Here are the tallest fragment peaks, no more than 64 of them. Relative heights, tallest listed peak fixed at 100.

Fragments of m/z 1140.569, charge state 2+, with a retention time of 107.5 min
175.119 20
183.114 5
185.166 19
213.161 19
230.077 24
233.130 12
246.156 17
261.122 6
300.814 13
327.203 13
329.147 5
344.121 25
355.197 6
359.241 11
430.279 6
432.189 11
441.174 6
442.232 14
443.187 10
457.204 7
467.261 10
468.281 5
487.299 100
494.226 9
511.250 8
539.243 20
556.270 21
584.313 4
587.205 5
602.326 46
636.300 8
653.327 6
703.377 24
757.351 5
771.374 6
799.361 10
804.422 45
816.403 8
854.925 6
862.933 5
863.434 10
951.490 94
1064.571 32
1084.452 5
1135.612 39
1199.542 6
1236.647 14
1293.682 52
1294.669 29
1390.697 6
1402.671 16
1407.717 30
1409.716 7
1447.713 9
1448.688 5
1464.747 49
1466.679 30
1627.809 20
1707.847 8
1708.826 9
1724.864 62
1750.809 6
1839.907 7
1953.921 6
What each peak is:
* 175.119 = y1
* 185.166 = a2
* 213.161 = b2
* 230.077 = internal ND
* 233.130 = internal PY-CO
* 246.156 = y2
* 261.122 = internal PY
* 327.203 = b3
* 329.147 = internal VND
* 344.121 = internal NDN
* 359.241 = y3
* 430.279 = y4
* 432.189 = internal NPYG
* 441.174 = internal NDNP
* 442.232 = b4
* 443.187 = internal VNDN
* 487.299 = y5
* 539.243 = b5-NH3
* 556.270 = b5
* 602.326 = y6
* 636.300 = b6-NH3
* 653.327 = b6
* 703.377 = y7
* 799.361 = b7-NH3
* 804.422 = y8
* 862.933 = y17(2+)
* 863.434 = y17(2+) iso1
* 951.490 = y9
* 1064.571 = y10
* 1135.612 = y11
* 1199.542 = b12-NH3
* 1236.647 = y12
* 1293.682 = y13
* 1390.697 = y14-NH3
* 1407.717 = y14
* 1447.713 = y15-NH3
* 1464.747 = y15
* 1627.809 = y16
* 1707.847 = y17-NH3
* 1724.864 = y17
* 1953.921 = y19
Sequence: IVNDNPYGNGTAIFTTN[Deamidated]GAIAR, probability 99%
Formula: C99H154N28O34; Monoisotopic mass: 2279.1182 Da; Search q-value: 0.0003; Species: Rattus norvegicus; Residues whose order the peaks leave open: I1-V2

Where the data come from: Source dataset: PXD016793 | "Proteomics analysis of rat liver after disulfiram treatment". Sample: Rattus norvegicus. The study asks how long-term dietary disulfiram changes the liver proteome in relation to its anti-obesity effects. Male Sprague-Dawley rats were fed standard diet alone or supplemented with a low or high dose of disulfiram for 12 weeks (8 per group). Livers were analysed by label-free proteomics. Enzymatic digestion was performed using trypsin. Note that the data were acquired on Q Exactive with HCD fragmentation.